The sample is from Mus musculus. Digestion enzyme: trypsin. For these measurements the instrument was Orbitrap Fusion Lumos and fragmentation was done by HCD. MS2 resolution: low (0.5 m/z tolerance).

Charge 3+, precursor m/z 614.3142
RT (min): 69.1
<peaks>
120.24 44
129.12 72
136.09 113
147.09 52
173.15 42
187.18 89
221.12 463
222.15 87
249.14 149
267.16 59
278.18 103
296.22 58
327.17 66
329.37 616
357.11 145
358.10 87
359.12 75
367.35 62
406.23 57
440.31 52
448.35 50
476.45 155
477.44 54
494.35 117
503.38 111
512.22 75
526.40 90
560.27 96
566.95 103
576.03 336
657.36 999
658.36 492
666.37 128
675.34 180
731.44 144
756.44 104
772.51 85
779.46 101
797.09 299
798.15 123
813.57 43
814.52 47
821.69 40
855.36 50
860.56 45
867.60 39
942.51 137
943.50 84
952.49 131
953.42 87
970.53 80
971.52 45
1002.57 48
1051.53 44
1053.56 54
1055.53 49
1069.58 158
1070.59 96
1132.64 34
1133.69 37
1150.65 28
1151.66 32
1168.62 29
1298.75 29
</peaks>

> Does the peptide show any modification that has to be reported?
No, none to report.

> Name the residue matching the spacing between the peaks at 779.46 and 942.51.
With a residue mass of 163.06, tyrosine (Y) matches the gap of 163.05.

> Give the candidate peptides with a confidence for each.
TFMYNELYIYSIRK (99%)

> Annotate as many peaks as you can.
y(1)-18 = 129.12, immonium Y = 136.09, y(1) = 147.09, a(2) = 221.12, b(2) = 249.14, b(5)(2+) = 329.37, y(4) = 503.38, b(5) = 657.36, b(5) M+1 = 658.36, y(5) = 666.37, y(11)(2+) = 731.44, y(6) = 779.46, y(12)(2+) = 797.09, y(7) = 942.51, y(7) M+1 = 943.50, y(8) = 1055.53, y(10) = 1298.75